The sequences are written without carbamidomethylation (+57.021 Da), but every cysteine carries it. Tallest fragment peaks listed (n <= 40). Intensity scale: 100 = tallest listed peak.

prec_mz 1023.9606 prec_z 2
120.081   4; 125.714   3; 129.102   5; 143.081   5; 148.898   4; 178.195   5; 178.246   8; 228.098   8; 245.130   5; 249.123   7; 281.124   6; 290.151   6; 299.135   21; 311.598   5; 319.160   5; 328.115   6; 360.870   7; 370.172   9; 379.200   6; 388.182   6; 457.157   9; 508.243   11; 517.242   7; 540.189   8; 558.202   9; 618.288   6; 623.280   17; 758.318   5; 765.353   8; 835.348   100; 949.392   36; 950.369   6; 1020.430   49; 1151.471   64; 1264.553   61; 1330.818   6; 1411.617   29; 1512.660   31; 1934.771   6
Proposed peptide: AASSAFTFLMANPDDETMK 0.99
Chemical formula: C88H135N21O31S2
Monoisotopic mass: 2045.9074 Da
Share of listed intensity explained: 82%
Backbone bonds with an ion: 11 of 18
Protein match: Cartilage-associated protein-like (LOC113496507, A0A7E5VTT1)
Location: 147-165
Taxon: Trichoplusia ni
What each peak is:
120.081   4 (Imm-F); 125.714   3 (n/a); 129.102   5 (y1-H2O); 143.081   5 (b2); 148.898   4 (n/a); 178.195   5 (n/a); 178.246   8 (n/a); 228.098   8 (n/a); 245.130   5 (internal-LM); 249.123   7 (internal-FT); 281.124   6 (n/a); 290.151   6 (n/a); 299.135   21 (b4-H2O); 311.598   5 (n/a); 319.160   5 (n/a); 328.115   6 (internal-PDD); 360.870   7 (n/a); 370.172   9 (b5-H2O); 379.200   6 (y3); 388.182   6 (b5); 457.157   9 (internal-PDDE); 508.243   11 (y4); 517.242   7 (b6-H2O); 540.189   8 (n/a); 558.202   9 (internal-PDDET); 618.288   6 (b7-H2O); 623.280   17 (n/a); 758.318   5 (n/a); 765.353   8 (b8-H2O); 835.348   100 (y7); 949.392   36 (y8); 950.369   6 (n/a); 1020.430   49 (y9); 1151.471   64 (y10); 1264.553   61 (y11); 1330.818   6 (n/a); 1411.617   29 (y12); 1512.660   31 (y13); 1934.771   6 (n/a)

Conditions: Organisms in this study: Spodoptera frugiperda and Trichoplusia ni. Sample conditions: strain: High Five; material: cells; extract: tryptic peptides, high pH reversed-phase prefractionated; method: MaxQuant Andromeda peak list, HCD FTMS. The sample was digested using trypsin. Processing: isotope clusters collapsed and converted to charge 1; other peaks left as measured.